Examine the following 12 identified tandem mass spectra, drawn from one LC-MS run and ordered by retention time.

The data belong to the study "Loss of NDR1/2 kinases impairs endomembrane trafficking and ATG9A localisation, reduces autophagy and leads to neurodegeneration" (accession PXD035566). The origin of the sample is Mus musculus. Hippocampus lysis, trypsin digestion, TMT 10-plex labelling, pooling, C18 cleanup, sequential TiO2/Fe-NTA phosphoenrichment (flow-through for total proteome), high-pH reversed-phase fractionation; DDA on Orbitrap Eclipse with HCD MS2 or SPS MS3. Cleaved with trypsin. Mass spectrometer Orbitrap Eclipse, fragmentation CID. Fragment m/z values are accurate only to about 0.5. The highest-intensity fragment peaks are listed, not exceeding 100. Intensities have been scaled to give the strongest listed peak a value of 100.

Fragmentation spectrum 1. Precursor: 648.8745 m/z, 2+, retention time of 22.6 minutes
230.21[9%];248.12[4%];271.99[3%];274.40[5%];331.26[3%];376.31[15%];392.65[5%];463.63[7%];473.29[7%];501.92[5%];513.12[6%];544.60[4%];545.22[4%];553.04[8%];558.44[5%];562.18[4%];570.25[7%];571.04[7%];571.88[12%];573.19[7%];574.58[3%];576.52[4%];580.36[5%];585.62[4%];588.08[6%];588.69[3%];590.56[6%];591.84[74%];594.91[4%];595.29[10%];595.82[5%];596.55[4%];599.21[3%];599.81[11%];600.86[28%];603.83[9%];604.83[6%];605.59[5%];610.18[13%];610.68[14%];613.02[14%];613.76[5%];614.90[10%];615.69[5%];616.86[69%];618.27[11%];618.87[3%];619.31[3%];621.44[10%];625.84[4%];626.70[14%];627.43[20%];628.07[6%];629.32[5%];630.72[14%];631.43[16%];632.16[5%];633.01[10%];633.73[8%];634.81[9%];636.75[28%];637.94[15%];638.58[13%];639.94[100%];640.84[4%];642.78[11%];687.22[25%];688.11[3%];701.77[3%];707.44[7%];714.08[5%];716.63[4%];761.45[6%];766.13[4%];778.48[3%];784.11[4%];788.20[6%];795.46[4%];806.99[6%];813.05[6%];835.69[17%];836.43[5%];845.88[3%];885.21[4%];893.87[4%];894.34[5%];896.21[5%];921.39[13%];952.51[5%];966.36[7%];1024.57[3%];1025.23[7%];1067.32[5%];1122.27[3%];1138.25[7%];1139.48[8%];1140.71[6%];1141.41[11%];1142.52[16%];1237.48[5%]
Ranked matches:
* [TMT6plex]-TGNANPHK[TMT6plex] (0.98)
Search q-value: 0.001
Labelled peaks:
331.26 → b1
376.31 → y1
513.12 → y2
573.19 → b4
610.18 → y3
639.94 → prec-18^2+
687.22 → b5
688.11 → b5 iso1
795.46 → y5
921.39 → b7
966.36 → y7

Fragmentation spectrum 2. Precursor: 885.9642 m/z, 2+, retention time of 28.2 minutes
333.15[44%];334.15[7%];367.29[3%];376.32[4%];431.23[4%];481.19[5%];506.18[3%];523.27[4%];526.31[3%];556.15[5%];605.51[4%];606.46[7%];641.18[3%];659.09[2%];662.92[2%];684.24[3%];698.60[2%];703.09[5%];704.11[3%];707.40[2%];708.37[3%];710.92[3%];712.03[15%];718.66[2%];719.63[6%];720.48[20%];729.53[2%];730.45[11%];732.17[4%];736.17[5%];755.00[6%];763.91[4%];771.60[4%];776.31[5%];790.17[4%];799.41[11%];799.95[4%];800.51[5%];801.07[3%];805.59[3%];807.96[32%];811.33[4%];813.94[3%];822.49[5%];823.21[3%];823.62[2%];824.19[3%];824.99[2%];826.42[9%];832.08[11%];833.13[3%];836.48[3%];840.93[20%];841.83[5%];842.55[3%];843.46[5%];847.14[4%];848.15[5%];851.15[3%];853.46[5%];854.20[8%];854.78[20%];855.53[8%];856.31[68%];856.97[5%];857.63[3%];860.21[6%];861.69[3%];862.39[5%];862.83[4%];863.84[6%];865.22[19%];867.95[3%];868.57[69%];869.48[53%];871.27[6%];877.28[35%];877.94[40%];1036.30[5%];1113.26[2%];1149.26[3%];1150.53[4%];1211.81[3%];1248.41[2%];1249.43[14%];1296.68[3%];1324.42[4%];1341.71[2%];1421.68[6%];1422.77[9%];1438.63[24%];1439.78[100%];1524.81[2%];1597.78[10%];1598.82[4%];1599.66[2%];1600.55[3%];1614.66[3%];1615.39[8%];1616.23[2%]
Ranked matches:
* [TMT6plex]-HRVIGSGC[Carbamidomethyl]NLDSAR (0.90)
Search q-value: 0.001
Labelled peaks:
333.15 → y3
367.29 → b1
431.23 → y4-17
506.18 → b2-17
523.27 → b2
605.51 → b3-17
707.40 → a4
862.39 → b6-17
877.28 → prec-18^2+
877.94 → prec-17^2+
1421.68 → b11-17
1438.63 → b11

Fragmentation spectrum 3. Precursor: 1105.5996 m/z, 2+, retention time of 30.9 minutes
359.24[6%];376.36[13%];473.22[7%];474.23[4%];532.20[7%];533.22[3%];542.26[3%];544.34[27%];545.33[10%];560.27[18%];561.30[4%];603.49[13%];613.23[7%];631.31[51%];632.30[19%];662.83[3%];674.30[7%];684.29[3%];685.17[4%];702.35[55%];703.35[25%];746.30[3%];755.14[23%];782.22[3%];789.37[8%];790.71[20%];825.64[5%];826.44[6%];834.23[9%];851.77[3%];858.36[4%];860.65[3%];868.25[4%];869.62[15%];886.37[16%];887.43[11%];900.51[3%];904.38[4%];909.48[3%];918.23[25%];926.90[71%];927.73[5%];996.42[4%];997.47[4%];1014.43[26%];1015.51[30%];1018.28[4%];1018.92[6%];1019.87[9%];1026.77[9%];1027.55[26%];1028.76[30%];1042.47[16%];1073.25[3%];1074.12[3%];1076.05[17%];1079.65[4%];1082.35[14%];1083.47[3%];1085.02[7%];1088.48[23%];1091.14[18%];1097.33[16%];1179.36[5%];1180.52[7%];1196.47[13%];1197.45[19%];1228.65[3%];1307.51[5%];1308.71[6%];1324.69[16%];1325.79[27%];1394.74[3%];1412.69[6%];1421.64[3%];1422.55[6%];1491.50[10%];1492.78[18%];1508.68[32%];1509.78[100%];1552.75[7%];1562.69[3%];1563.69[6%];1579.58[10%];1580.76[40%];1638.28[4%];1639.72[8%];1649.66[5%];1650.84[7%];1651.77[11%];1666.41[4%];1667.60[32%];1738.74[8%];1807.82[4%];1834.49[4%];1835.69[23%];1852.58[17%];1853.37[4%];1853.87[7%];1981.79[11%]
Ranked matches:
* [TMT6plex]-ENSAAPSPGRPQSASPAK[TMT6plex] (0.99)
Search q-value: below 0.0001
Labelled peaks:
376.36 → y1
473.22 → b2
532.20 → a3
542.26 → b3-18
544.34 → y3
545.33 → y3 iso1
560.27 → b3
561.30 → b3 iso1
631.31 → y4 or b4
662.83 → y11^2+
674.30 → a5
685.17 → b5-17
702.35 → y5 or b5
755.14 → y13^2+ or b13^2+
782.22 → b6-17
789.37 → y6
790.71 → y14^2+ or b14^2+
858.36 → a7
868.25 → b7-18
869.62 → y16^2+
886.37 → b7
887.43 → b7 iso1
900.51 → y7-17
926.90 → y17^2+
996.42 → y8-18
1014.43 → y8
1097.33 → prec-17^2+
1196.47 → b10
1324.69 → y11
1394.74 → y12-17
1421.64 → b12
1508.68 → y13 or b13
1579.58 → b14 or y14
1649.66 → b15-17
1650.84 → y15

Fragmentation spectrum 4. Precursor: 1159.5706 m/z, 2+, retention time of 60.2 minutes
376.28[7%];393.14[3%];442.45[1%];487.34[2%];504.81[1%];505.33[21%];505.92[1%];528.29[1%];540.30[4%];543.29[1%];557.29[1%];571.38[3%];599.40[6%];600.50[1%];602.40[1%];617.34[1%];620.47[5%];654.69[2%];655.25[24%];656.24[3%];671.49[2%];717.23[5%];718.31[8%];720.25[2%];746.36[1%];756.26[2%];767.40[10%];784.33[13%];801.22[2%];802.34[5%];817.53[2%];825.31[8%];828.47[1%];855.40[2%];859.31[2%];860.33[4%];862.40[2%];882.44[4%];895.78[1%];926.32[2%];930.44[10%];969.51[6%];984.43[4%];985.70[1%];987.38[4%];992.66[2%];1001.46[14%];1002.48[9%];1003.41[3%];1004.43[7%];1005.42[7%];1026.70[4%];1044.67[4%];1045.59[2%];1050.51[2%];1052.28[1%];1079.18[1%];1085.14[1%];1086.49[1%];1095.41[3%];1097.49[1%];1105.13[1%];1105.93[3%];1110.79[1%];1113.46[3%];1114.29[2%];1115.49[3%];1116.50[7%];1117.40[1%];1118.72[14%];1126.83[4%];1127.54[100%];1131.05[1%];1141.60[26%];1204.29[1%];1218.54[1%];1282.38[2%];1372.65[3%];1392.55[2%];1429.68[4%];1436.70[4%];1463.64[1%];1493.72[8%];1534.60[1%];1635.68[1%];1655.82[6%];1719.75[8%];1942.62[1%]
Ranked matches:
* [TMT6plex]-SPNAPEGPGPAGMAATC[Carbamidomethyl]M[Oxidation]K[TMT6plex] (0.99)
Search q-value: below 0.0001
Labelled peaks:
376.28 → y1
505.33 → y2-18
571.38 → a4
599.40 → b4
600.50 → b4 iso1
767.40 → y4-17
784.33 → y4
825.31 → b6
855.40 → y5
860.33 → y15^2+
882.44 → b7
1001.46 → y18^2+
1115.49 → b10-18
1116.50 → b10-17
1117.40 → b10-17 iso1
1436.70 → y12
1493.72 → y13
1719.75 → y15

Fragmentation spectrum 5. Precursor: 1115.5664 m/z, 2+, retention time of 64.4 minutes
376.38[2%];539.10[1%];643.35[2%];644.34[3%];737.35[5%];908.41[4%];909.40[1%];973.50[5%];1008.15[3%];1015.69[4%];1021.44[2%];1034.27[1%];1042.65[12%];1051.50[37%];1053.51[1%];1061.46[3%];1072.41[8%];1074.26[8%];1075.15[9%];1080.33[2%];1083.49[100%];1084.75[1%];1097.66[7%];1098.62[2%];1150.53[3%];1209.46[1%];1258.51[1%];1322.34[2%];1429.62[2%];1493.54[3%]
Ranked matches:
* [TMT6plex]-M[Oxidation]TNGAM[Oxidation]NVEIGNPTYK[TMT6plex] (0.90)
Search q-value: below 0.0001
Labelled peaks:
737.35 → y4
908.41 → y6
909.40 → y6 iso1
1021.44 → y7
1080.33 → b8
1150.53 → y8
1209.46 → b9
1493.54 → b12

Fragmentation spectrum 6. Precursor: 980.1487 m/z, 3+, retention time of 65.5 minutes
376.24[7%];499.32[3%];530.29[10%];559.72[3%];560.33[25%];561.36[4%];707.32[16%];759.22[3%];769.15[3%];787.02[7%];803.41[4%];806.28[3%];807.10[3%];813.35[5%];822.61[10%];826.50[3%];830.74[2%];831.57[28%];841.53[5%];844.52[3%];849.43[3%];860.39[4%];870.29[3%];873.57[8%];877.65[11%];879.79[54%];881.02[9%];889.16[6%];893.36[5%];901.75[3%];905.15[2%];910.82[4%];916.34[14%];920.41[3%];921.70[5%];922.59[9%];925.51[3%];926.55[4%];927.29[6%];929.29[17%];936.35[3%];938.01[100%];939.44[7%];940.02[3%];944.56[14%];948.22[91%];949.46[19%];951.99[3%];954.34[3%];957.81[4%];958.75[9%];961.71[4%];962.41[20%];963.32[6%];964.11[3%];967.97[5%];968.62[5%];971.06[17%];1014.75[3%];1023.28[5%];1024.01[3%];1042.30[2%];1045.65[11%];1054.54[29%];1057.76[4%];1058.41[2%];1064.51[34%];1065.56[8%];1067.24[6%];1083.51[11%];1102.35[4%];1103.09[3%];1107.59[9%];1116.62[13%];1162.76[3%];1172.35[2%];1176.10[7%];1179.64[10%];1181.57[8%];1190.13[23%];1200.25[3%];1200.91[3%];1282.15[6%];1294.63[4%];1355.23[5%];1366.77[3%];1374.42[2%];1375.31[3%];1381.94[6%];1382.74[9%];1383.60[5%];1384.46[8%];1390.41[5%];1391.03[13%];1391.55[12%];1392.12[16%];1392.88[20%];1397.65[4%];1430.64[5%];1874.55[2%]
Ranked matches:
* [Acetyl]-MEGGGK[TMT6plex]PNSASNSRDDGNSVFPSK[TMT6plex] (0.99)
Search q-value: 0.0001
Labelled peaks:
376.24 → y1
560.33 → y3
561.36 → y3 iso1
707.32 → y4
813.35 → b6-18
822.61 → y19^3+ or b14^2+
826.50 → y13^2+
831.57 → b6
879.79 → y22^3+
893.36 → y6
922.59 → y23^3+
929.29 → b16-18^2+ or b16-17^2+
938.01 → b16^2+
1045.65 → y18-18^2+
1054.54 → y18^2+
1064.51 → y8
1065.56 → y8 iso1
1067.24 → b19^2+
1107.59 → b20-18^2+
1116.62 → b20^2+
1179.64 → y9
1190.13 → b21^2+
1294.63 → y10

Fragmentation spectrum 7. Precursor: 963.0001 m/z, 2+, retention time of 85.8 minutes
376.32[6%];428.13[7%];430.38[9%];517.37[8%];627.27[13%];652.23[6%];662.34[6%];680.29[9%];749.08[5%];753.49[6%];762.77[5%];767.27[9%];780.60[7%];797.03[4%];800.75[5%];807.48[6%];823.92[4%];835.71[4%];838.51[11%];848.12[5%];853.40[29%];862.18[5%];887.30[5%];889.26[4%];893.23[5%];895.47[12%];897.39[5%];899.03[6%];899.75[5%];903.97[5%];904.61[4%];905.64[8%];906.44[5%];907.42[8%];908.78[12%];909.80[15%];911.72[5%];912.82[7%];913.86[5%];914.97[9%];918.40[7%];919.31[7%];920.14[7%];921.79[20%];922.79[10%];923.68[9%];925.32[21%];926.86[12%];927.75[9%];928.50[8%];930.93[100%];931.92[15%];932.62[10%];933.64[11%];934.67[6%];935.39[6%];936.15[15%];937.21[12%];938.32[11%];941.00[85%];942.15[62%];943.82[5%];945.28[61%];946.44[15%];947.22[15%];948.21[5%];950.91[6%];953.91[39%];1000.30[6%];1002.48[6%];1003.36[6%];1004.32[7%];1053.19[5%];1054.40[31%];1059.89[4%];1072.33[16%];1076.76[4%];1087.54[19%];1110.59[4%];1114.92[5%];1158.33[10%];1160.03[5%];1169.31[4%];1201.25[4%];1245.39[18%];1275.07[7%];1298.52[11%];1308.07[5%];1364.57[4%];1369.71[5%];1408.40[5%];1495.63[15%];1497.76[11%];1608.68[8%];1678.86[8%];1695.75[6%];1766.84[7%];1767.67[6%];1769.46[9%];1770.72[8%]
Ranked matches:
* [TMT6plex]-SLSYSASFPEAQPGVR (0.99)
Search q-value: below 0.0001
Labelled peaks:
428.13 → y4
430.38 → b2
517.37 → b3
627.27 → y6
652.23 → a4
662.34 → b4-18
680.29 → b4
767.27 → b5
838.51 → b6
853.40 → y8
897.39 → a7
907.42 → b7-18
925.32 → b7
953.91 → prec-18^2+
1000.30 → y9
1054.40 → b8-18
1072.33 → b8
1087.54 → y10
1158.33 → y11
1169.31 → b9
1245.39 → y12
1298.52 → b10
1369.71 → b11
1495.63 → y14
1497.76 → b12
1608.68 → y15

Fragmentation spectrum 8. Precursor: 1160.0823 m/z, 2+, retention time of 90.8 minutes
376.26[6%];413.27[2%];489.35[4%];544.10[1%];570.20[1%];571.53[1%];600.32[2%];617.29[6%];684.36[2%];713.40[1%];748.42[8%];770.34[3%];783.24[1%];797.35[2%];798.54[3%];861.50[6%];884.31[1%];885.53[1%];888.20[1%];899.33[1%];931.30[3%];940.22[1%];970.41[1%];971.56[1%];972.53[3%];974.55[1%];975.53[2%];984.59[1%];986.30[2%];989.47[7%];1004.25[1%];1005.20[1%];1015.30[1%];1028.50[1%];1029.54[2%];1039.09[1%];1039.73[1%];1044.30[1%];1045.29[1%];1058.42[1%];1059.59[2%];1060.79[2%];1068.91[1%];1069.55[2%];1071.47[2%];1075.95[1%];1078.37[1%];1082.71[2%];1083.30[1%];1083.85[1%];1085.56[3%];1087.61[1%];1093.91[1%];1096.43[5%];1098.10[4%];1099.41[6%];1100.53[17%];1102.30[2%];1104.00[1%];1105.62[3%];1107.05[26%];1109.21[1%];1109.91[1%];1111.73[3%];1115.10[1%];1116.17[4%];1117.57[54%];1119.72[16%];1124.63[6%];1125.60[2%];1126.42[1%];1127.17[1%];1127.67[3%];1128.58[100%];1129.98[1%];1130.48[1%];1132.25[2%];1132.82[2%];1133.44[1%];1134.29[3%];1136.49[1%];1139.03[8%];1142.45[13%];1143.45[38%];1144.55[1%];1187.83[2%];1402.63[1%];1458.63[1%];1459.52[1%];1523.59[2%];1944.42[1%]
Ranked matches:
* [TMT6plex]-VLQNLSTM[Oxidation]EC[Carbamidomethyl]YTEEK[TMT6plex] (0.90)
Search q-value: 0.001
Labelled peaks:
376.26 → y1
617.29 → y3-17
797.35 → b5

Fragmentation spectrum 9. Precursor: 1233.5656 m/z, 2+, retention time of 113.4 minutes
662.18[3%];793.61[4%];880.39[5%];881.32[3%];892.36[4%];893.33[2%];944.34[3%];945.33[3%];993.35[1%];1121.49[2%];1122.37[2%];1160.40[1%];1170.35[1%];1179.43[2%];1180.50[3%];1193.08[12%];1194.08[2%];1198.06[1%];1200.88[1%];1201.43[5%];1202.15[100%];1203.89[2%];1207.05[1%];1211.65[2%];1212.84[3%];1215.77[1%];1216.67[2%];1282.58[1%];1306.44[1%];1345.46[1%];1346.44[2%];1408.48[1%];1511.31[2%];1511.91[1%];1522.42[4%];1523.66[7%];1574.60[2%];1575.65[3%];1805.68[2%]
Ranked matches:
* [TMT6plex]-DMGEMVTQGQTDAQYM[Oxidation]FLR (0.90)
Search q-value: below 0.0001
Labelled peaks:
662.18 → b4
892.36 → b6
893.33 → b6 iso1
944.34 → y7
993.35 → b7
1522.42 → b12
1575.65 → b13-18

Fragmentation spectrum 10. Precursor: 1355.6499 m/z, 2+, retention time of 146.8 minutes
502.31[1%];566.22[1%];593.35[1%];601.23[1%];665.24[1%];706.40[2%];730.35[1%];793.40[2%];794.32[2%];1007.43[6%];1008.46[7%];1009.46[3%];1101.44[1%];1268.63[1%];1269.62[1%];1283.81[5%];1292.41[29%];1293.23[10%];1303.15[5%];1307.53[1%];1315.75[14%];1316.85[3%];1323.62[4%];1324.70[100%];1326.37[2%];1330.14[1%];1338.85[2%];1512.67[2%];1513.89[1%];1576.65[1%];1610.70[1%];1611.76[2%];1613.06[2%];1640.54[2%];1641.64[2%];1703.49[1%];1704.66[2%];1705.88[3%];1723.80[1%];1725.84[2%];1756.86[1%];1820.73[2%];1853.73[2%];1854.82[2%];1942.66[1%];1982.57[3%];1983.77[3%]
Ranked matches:
* [TMT6plex]-LYSLSVDNFNEVLEEYPM[Oxidation]M[Oxidation]R (0.90)
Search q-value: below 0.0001
Labelled peaks:
566.22 → y4
1007.43 → b7
1705.88 → b13-18

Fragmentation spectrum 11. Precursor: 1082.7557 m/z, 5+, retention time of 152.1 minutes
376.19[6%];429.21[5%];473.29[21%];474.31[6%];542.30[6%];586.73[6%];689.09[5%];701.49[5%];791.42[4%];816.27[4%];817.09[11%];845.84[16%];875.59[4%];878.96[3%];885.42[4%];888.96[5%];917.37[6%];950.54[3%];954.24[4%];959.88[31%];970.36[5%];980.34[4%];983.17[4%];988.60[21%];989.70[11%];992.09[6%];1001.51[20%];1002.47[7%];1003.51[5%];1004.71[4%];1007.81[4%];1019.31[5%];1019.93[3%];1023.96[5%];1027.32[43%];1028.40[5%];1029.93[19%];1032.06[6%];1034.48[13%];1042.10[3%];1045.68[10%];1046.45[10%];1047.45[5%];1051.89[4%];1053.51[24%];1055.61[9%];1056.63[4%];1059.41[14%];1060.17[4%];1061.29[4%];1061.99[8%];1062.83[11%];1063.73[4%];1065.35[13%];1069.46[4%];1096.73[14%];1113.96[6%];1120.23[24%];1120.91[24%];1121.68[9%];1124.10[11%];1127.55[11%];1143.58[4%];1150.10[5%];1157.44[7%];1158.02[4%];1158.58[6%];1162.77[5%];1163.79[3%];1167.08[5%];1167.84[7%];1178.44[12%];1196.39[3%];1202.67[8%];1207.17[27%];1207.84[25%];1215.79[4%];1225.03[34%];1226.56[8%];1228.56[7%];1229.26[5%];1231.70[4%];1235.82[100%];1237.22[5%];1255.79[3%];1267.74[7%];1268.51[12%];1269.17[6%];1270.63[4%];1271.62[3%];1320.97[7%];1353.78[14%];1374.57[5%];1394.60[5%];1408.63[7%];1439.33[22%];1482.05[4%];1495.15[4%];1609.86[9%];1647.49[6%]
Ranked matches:
* [TMT6plex]-RIEVEQALAHPYLEQYYDPSDEPIAEAPFK[TMT6plex]FDMELDDLPK[TMT6plex] (0.90)
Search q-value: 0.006
Labelled peaks:
376.19 → y1
473.29 → y2
474.31 → y2 iso1
701.49 → y4
959.88 → b22^3+
988.60 → y22^3+
1027.32 → y13^2+
1029.93 → b24^3+
1053.51 → b25^3+
1055.61 → b7
1056.63 → b7 iso1
1062.83 → y14^2+
1120.23 → b27^3+
1127.55 → y15^2+
1225.03 → b18^2+

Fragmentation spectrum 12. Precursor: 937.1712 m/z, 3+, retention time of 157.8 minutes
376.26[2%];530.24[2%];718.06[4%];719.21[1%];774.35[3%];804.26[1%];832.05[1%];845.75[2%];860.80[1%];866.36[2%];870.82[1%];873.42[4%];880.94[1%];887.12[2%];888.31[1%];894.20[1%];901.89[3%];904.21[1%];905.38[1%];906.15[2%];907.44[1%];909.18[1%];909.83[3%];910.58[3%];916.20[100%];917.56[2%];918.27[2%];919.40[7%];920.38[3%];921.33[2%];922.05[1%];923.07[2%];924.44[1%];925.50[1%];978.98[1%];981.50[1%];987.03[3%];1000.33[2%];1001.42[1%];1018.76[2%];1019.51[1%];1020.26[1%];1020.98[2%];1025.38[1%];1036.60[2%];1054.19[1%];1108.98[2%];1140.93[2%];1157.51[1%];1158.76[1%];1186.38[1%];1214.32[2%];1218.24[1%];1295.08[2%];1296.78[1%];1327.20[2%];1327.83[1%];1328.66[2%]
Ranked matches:
* [TMT6plex]-GAGDEDLIM[Oxidation]LDIYAIEELRAK[TMT6plex] (0.90)
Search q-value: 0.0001
Labelled peaks:
376.26 → y1
530.24 → b4
774.35 → b6